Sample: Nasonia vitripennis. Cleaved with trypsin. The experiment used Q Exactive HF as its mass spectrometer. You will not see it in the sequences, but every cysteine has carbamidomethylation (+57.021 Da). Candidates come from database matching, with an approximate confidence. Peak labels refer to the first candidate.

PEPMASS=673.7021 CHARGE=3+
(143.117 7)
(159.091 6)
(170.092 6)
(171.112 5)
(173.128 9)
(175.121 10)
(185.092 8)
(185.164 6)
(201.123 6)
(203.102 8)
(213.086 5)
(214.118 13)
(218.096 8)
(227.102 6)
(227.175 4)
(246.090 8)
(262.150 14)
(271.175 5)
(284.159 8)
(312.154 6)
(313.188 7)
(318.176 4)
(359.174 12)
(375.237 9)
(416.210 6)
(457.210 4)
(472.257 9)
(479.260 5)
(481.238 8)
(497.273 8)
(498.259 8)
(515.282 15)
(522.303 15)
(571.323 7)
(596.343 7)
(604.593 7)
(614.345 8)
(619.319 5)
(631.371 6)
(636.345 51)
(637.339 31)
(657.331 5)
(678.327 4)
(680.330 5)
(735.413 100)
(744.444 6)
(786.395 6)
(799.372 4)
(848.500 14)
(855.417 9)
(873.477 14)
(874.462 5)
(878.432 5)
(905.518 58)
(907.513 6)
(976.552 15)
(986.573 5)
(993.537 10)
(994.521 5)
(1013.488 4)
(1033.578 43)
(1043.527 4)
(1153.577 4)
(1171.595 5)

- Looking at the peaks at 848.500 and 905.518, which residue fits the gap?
  Observed 57.018, residue mass 57.021, matched to glycine (G).

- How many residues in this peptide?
  It has 20 residues.

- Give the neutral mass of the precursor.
  Applying (m/z − 1.00728) × 3 yields 2018.084 Da.

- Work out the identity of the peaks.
  143.117 -> internal LG-CO | 171.112 -> internal LG | 173.128 -> internal TV-CO | 175.121 -> y1 | 185.092 -> b2-H2O | 201.123 -> internal TV | 203.102 -> b2 | 214.118 -> internal VN | 262.150 -> y2 | 284.159 -> b3-H2O | 313.188 -> internal VNV | 375.237 -> y3 | 416.210 -> b4 | 497.273 -> b5-H2O | 498.259 -> b5-NH3 | 515.282 -> b5 | 522.303 -> y4 | 596.343 -> b6-H2O | 614.345 -> b6 | 619.319 -> y5-NH3 | 636.345 -> y5 | 735.413 -> y6 | 786.395 -> b8 | 848.500 -> y7 | 855.417 -> b9-H2O | 905.518 -> y8 | 976.552 -> y9 | 1033.578 -> y10 | 1043.527 -> b11 | 1153.577 -> b13-H2O | 1171.595 -> b13

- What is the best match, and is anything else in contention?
  TTVNVVGDSLGAGIVNFLSR
How sure: very high, 99%
Probably mixed in: NMIIVPEMVGSIVGVYNGK, 3+, precursor 674.03. Ions: 246.090 -> b2 | 318.176 -> y3 | 359.174 -> b3 | 472.257 -> b4 | 481.238 -> y4 | 571.323 -> b5 | 993.537 -> y10